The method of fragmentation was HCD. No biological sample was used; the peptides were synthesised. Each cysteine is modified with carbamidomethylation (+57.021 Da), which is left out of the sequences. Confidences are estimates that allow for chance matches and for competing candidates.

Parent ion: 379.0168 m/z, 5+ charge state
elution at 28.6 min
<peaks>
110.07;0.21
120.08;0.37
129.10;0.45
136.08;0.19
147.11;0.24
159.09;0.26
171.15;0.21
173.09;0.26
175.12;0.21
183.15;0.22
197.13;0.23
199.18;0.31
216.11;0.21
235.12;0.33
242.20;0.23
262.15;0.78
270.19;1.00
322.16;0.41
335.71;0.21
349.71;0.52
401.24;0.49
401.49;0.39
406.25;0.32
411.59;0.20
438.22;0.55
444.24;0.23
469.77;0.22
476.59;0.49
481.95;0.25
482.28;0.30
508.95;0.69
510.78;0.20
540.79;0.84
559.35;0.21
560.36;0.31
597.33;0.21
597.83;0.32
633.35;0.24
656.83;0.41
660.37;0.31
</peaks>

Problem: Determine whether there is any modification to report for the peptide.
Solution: The answer is no.

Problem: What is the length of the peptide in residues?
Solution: Residue count: 17.

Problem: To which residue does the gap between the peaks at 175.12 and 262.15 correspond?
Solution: The peaks are 87.03 apart, matching serine (S) with residue mass 87.03.

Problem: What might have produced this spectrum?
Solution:
- RLPPPHLPARPPGGWSR | 99%

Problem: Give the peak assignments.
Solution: 110.07 [immonium H]; 159.09 [immonium W]; 175.12 [y1]; 216.11 [y3-NH3^2]; 235.12 [internal PH]; 242.20 [a2]; 262.15 [y2]; 270.19 [b2]; 349.71 [b6^2]; 406.25 [b7^2]; 411.59 [b11^3]; 444.24 [y12^3]; 476.59 [y13^3]; 481.95 [b14^3]; 508.95 [y14^3]; 540.79 [y10^2]; 597.33 [y11^2]

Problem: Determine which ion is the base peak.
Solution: The peak at m/z 270.19 is b2: the first 2 residues (RL), charge 1+.

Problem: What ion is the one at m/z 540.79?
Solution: Peak at m/z 540.79, assigned y10^2: the last 10 residues (PARPPGGWSR), charge 2+.

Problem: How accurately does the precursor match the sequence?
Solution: The computed m/z is 379.0171; the error is therefore -0.7 ppm.

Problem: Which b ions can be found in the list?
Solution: b2, b6, b7, b11 and b14.